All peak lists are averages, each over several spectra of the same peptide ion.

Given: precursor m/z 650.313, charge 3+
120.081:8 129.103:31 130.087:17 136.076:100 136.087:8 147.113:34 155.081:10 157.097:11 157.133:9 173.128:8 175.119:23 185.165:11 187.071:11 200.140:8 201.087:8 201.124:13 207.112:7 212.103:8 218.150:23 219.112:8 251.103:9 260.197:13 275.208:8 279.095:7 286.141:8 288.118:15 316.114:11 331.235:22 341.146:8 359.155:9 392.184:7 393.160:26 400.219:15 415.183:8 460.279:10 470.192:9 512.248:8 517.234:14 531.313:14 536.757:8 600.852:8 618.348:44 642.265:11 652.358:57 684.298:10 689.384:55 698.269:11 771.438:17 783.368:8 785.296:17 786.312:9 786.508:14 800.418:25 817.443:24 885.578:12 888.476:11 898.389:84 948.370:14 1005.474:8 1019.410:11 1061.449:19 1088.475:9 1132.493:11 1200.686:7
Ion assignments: y1 +K = 147.113, y2 +A = 218.150, y3 +L = 331.235, y4 +E = 460.279, y5 +A = 531.313, y6 +S = 618.348, y7 +A = 689.384, y8 +Q = 817.443, y9 +A = 888.476, b2 +IS = 201.124, b5 +SSH = 512.248, b7 +GD = 684.298, b8 +V = 783.368, b8²⁺ = 392.184, b9 +D = 898.389, b10 +Y = 1061.449, b11 +A = 1132.493, y1-H2O = 129.103, y1-NH3 = 130.087, y2-H2O = 200.140, y8-NH3 = 800.418, y8-H2O²⁺ = 400.219, a2 = 173.128, int AE = 201.087, int DY-CO = 251.103, int DY = 279.095, int SAE = 288.118, int ASAE = 359.155, Y immonium = 136.076
Best match: ISSSHGDVDYAQASAELAK (prob. 99%)
PTMs: none
Chemical formula: C82H129N23O32
Calculated mass: 1947.9174 Da
Cleavages seen: 14 of 18
Source protein: ATP synthase epsilon chain (atpC, P0A6E6)
Protein positions: 106-124
Organism: Escherichia coli
Stretches of unproven order: I1-S2, S3-H5, G6-D7

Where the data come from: The sample was taken from Escherichia coli. Fragment ions were generated by HCD.